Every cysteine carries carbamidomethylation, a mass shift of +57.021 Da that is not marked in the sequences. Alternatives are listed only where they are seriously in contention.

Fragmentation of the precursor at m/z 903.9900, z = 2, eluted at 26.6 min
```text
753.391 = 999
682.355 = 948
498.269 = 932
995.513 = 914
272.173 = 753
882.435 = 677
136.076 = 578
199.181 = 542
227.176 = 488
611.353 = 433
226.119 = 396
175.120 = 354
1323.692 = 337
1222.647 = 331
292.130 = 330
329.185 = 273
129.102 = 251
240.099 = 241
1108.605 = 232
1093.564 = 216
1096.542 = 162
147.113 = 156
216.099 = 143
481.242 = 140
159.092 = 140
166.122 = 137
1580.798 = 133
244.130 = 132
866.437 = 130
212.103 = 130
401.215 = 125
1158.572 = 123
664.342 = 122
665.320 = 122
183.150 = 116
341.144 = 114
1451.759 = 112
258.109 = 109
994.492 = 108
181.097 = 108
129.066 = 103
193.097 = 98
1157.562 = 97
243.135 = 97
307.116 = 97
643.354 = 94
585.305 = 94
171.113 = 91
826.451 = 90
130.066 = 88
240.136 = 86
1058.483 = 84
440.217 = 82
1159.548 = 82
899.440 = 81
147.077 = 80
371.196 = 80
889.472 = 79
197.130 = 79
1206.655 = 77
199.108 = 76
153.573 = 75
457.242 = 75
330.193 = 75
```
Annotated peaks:
  175.120 y1 +R
  272.173 y2 +P
  401.215 y3 +E
  498.269 y4 +P
  585.305 y5 +S
  682.355 y6 +P
  753.391 y7 +A
  882.435 y8 +E
  995.513 y9 +L
  1108.605 y10 +L
  1323.692 y12 +TN
  1451.759 y13 +Q
  1580.798 y14 +E
  227.176 b2 +LL
  481.242 y4-NH3
  664.342 y6-H2O
  199.181 a2
  216.099 TN internal
  240.099 EQ-H2O internal
  243.135 LE internal
  258.109 EQ internal
  329.185 TNL internal
  371.196 LEQ internal
  457.242 QTNL internal
Sequences that fit:
* LLEQTNLLEAPSPEPR (99%)
Modifications: none; Error: +7.3 ppm; Bond coverage: 13 of 15; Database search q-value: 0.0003; Organism: Nitrospira moscoviensis; Measured neutral mass: 1805.965 Da; Residues the ladder does not order: T5-N6

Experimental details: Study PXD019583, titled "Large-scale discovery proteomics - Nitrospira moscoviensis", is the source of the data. The specimen is from Nitrospira moscoviensis. Sample conditions: strain: M-1; genome: NZ_CP011801.1; material: cells; medium: NOB mineral salts medium with nitrite; setting: membrane bioreactor, steady state; extract: membrane protein fraction (DDM solubilised). Proteins were subjected to digestion with trypsin. The instrument was Q Exactive.